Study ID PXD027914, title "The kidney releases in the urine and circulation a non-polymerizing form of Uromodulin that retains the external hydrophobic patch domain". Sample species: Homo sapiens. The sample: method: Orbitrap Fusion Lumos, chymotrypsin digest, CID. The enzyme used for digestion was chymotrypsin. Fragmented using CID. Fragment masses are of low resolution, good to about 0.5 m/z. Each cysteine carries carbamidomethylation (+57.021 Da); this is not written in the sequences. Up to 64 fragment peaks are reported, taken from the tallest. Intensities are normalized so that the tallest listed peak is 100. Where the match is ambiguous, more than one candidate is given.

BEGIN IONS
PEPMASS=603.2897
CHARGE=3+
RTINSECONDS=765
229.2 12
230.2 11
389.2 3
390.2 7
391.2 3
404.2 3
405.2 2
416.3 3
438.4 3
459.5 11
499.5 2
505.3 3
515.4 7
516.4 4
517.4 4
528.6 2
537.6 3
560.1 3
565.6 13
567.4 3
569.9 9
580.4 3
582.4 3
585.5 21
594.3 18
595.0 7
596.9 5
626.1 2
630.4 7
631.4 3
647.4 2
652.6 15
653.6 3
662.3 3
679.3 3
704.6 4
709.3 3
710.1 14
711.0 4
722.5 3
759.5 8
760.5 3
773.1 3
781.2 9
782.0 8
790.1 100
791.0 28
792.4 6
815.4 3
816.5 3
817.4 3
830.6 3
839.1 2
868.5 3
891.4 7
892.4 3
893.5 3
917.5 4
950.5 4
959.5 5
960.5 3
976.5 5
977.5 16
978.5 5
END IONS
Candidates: {"TKCDSSPDSAEDVRKL": "99%"}
Calculated monoisotopic mass: 1806.8418 Da | Precursor mass error: +3.0 ppm | Explained intensity: 49% | Bond coverage: 10 of 15 | Protein's organism: Bos taurus | Neutral mass: 1806.847 Da | Stretches of unproven order: P7-D8, S9-A10, R14-L16
Fragment annotation: 390.2 [b3], 416.3 [y3], 459.5 [y8²⁺], 505.3 [b4], 515.4 [y4], 565.6 [y10²⁺], 569.9 [y15³⁺], 630.4 [y5], 631.4 [y5 iso1], 652.6 [y12²⁺], 662.3 [b6-NH3], 679.3 [b6], 710.1 [y13²⁺], 759.5 [y6], 760.5 [y6 iso1], 781.2 [y14-H2O²⁺], 790.1 [y14²⁺], 891.4 [b8], 892.4 [b8 iso1], 917.5 [y8]